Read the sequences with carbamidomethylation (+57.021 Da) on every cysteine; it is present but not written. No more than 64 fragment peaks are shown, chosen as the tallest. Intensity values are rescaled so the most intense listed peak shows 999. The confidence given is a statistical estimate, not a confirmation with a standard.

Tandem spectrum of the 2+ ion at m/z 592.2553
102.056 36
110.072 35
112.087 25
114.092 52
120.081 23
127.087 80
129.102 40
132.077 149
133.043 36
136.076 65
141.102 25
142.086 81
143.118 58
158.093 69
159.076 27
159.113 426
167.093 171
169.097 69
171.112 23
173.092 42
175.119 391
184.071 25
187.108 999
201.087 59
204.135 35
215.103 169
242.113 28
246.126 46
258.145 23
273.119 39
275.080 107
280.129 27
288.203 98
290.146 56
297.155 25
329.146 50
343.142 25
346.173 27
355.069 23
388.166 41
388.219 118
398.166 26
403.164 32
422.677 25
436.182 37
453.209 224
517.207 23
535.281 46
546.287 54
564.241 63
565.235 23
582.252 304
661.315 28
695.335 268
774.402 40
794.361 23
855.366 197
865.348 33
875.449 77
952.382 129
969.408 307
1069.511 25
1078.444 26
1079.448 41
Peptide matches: {"DVNCLEYDR": "99%"}
Modifications: only the fixed ones | Formula: C48H74N14O19S | Theoretical neutral mass: 1182.4975 Da | Explained intensity: 61% | Bond coverage: 7 of 8 | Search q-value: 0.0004 | Measured neutral mass: 1182.496 Da | Order not shown by the fragments: D1-V2
Fragment assignments:
102.056: Imm-E
112.087: Imm-R-NH3
133.043: Imm-C(cam)
136.076: Imm-Y
158.093: y(1)-NH3
175.119: y(1)
187.108: a(2)
215.103: b(2)
273.119: y(2)-NH3
275.080: internal NC
290.146: y(2)
329.146: b(3)
388.166: internal NCL
403.164: internal CLE
436.182: y(3)-NH3
453.209: y(3)
517.207: internal NCLE
564.241: y(4)-H2O
582.252: y(4)
695.335: y(5)
855.366: y(6)
952.382: y(7)-NH3
969.408: y(7)

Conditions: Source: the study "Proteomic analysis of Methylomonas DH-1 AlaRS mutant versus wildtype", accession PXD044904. Taxonomy: Methylomonas sp. The sample: strain: DH-1; material: cells; medium: nitrate mineral salts medium with 20% methane. Digested with trypsin. Which instrument and fragmentation? Q Exactive Plus and HCD.